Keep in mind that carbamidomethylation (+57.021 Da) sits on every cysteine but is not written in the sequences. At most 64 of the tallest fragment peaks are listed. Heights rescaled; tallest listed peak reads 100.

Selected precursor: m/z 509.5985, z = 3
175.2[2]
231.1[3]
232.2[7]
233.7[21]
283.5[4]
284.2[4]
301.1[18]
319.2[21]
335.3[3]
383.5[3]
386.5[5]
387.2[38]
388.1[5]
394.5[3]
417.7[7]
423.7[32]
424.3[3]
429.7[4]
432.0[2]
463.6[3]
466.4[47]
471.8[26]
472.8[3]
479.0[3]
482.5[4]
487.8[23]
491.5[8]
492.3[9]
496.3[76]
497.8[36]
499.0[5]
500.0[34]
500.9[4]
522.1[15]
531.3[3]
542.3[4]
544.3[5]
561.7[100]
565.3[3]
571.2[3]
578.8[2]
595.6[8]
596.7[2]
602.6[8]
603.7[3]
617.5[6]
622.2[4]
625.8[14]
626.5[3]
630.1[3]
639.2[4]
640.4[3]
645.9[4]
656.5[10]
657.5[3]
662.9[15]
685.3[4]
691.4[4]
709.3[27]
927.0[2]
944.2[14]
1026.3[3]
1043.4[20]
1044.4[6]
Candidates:
  EFQLYHSGVFSGR (0.99)
Elemental formula: C70H99N19O20 | Calculated monoisotopic mass: 1525.7314 Da | Error: +27.7 ppm | Share of listed intensity explained: 55% | Cleavages seen: 10 of 12 | Stretches of unproven order: E1-F2, L4-Y5
Peak annotations: 561.7 -> y10 2+, 496.3 -> y9-H2O 2+, 466.4 -> y4, 387.2 -> b3-H2O, 423.7 -> y8 2+, 709.3 -> y7, 319.2 -> y3, 233.7 -> y4 2+, 301.1 -> y3-H2O, 522.1 -> b9-H2O 2+, 625.8 -> y11 2+, 232.2 -> y2, 622.2 -> y6, 565.3 -> y5, 531.3 -> b9 2+, 175.2 -> y1

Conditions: In terms of species, the sample is from Oryza sativa. Conditions of this sample: material: undifferentiated cultured cells; extract: tryptic digest; fraction: SCX fraction 5. Protein cleavage by trypsin. Instrument | LTQ Orbitrap. The fragment scans are low resolution (about ±0.5 m/z).